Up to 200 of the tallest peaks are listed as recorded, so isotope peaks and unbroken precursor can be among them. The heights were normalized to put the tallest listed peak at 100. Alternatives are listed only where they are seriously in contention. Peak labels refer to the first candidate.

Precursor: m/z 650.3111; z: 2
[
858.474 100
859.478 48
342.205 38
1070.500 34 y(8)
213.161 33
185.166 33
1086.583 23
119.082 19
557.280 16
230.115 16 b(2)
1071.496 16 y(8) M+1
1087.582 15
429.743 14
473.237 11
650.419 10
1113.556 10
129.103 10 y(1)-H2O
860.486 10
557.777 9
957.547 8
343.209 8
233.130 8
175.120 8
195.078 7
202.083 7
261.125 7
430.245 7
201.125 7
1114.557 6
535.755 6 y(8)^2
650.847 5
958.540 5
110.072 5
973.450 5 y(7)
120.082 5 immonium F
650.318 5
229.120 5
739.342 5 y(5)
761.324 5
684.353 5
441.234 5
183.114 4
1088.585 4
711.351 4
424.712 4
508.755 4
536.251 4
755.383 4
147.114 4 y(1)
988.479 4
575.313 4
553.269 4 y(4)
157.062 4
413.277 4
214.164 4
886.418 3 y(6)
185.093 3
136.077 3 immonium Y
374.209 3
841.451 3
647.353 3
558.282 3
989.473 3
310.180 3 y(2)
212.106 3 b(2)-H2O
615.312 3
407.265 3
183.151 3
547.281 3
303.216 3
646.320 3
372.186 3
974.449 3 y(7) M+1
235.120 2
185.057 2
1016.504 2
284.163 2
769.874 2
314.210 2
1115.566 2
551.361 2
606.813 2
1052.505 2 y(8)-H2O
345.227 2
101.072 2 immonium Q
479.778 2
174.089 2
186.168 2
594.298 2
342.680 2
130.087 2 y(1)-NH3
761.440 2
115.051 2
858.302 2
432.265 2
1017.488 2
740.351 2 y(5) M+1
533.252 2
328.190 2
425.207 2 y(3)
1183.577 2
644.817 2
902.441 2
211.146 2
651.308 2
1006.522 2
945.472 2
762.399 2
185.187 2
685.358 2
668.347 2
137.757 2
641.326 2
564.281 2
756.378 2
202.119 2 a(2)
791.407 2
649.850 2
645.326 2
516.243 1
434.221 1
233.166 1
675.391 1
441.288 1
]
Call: TQPSFWQDYK (almost certain)
Modifications: none | Share of listed intensity explained: 16% | Bond coverage: 8 of 9 | Protein: Histidine kinase (C3Y92_15635, A0A4P6HMX2) | Protein positions: 112-121 | Precursor neutral mass: 1298.608 Da | Order taken from the database: T1-Q2
Probable co-eluting peptide: LVEVPSVTEGLR (2+, m/z 649.87): 175.120 (y(1)) | 213.161 (b(2)) | 342.205 (b(3)) | 345.227 (y(3)) | 858.474 (y(8)) | 957.547 (y(9)) | 1086.583 (y(10))

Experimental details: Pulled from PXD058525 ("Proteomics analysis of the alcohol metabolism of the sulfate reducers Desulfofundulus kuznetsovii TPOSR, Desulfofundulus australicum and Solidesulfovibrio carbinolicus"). Sample conditions: material: cells; genotype: wild type; treatment: electron donor: ethanol; dose: 20 mM; medium: sulfate basal medium with cobalt and vitamin B12; time: mid-exponential phase. The protease used was trypsin. Acquired on Orbitrap Exploris 480 with HCD.